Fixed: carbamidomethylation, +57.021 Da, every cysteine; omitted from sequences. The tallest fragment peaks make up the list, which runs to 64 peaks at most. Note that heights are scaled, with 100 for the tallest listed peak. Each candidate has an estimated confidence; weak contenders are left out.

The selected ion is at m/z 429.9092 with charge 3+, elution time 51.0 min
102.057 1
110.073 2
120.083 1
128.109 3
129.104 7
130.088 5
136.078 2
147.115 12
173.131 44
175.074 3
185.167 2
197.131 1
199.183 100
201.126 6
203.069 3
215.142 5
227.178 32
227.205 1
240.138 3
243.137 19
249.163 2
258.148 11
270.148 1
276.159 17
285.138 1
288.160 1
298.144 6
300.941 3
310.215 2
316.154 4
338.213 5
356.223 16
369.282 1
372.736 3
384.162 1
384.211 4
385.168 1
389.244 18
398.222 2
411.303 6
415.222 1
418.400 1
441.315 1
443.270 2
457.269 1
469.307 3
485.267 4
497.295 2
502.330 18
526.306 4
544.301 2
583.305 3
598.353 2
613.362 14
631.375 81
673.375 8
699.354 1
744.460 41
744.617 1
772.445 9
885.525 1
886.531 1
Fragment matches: 147.115 (y1 +K), 276.159 (y2 +E), 389.244 (y3 +I), 526.306 (y4 +H), 673.375 (y5 +F), 772.445 (y6 +V), 885.525 (y7 +I), 443.270 (y7(2+)), 544.301 (y9(2+) +DS), 201.126 (b2 +SI), 316.154 (b3 +D), 129.104 (y1-H2O), 130.088 (y1-NH3), 258.148 (y2-H2O), 298.144 (b3-H2O), 173.131 (a2), 288.160 (a3), 384.211 (int VFH), 398.222 (int FHI), 415.222 (int DSIV), 497.295 (int IVFH), 102.057 (E immonium), 110.073 (H immonium), 120.083 (F immonium)
Peptide call: SIDSIVFHIEK (prob. 99%)
Modifications: none; Chemical formula: C59H94N14O18; Precursor mass error: +14.5 ppm; Bond coverage: 9 of 10; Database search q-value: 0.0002; Neutral mass: 1286.706 Da

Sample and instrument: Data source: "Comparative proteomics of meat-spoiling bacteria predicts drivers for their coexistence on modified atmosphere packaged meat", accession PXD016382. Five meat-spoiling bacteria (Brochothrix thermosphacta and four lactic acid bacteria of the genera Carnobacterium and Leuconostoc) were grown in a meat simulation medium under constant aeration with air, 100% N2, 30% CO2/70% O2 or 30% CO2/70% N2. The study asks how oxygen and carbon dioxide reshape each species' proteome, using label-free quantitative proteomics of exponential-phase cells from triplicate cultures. Sample details: material: bacterial cells; medium: meat simulation medium; time: exponential growth phase. Proteins were cut into peptides with trypsin. Acquisition details: instrument Q Exactive HF-X, fragmentation HCD.